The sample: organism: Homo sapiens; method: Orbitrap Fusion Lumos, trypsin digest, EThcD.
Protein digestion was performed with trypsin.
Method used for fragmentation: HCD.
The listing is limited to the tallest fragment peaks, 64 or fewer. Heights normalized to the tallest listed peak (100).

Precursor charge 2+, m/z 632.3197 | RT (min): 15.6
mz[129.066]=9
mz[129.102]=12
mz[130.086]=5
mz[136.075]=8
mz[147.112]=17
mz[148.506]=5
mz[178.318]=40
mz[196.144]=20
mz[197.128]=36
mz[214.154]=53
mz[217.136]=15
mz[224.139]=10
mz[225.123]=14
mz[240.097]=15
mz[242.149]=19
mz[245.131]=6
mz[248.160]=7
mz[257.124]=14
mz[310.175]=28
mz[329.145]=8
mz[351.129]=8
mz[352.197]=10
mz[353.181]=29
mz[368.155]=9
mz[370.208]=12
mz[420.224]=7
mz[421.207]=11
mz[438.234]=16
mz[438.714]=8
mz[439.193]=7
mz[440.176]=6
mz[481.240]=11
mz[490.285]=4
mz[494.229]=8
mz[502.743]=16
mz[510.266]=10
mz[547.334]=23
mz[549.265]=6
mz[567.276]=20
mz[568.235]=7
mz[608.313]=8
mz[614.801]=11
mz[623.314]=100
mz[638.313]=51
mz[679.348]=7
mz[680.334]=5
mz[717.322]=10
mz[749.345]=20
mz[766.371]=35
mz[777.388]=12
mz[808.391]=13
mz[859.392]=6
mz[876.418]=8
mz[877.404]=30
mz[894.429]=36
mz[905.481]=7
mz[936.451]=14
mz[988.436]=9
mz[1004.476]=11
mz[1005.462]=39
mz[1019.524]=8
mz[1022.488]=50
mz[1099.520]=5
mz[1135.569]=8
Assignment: QIQQQAEQYK 0.99
Error: -0.5 ppm
Bonds covered: 9 of 9
Observed mass: 1262.625 Da
Stretches of unproven order: none
Identified fragments: 147.112 is y(1), 310.175 is y(2), 438.234 is y(3), 567.276 is y(4), 638.313 is y(5), 766.371 is y(6), 894.429 is y(7), 1022.488 is y(8), 1135.569 is y(9), 242.149 is b(2), 370.208 is b(3), 129.102 is y(1)-H2O, 130.086 is y(1)-NH3, 420.224 is y(3)-H2O, 421.207 is y(3)-NH3, 549.265 is y(4)-H2O, 749.345 is y(6)-NH3, 876.418 is y(7)-H2O, 877.404 is y(7)-NH3, 438.714 is y(7)-H2O++, 1004.476 is y(8)-H2O, 1005.462 is y(8)-NH3, 502.743 is y(8)-H2O++, 224.139 is b(2)-H2O, 225.123 is b(2)-NH3, 352.197 is b(3)-H2O, 353.181 is b(3)-NH3, 481.240 is b(4)-NH3, 608.313 is b(5)-H2O, 679.348 is b(6)-H2O, 680.334 is b(6)-NH3, 808.391 is b(7)-H2O, 936.451 is b(8)-H2O, 1099.520 is b(9)-H2O, 214.154 is a(2), 623.314 is parent-H2O++, 257.124 is int. QQ, 329.145 is int. QAE, 136.075 is imm. Y